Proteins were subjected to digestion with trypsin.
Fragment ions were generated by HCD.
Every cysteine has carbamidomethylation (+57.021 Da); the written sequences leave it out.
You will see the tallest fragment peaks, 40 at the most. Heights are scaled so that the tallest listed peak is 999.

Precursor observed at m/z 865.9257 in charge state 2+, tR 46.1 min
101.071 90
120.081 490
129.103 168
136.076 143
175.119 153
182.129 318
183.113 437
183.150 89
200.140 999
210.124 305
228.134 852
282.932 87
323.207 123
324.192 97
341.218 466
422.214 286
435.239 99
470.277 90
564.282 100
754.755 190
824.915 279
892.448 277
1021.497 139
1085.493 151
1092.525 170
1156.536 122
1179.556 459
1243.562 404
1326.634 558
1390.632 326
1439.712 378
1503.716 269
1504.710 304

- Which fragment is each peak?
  {"200.140": "a2", "228.134": "b2", "1326.634": "y11-CH4SO", "120.081": "Imm-F", "341.218": "b3", "1243.562": "y10", "1439.712": "y12-CH4SO", "1390.632": "y11", "210.124": "b2-H2O", "1504.710": "y12 isotope", "892.448": "y7-CH4SO", "1503.716": "y12", "1092.525": "y9-CH4SO", "175.119": "y1", "1085.493": "y8", "136.076": "Imm-Y", "1021.497": "y8-CH4SO", "323.207": "b3-H2O", "1156.536": "y9", "564.282": "y4", "435.239": "y3", "324.192": "b3-NH3", "470.277": "b4-H2O", "101.071": "a1"}

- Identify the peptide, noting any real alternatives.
  QVIFSAEQTYELM[Oxidation]R
How sure: firm
Alternatives: -

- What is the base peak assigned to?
  Peak at m/z 200.140, assigned a2: the first 2 residues (QV), charge 1+, minus CO.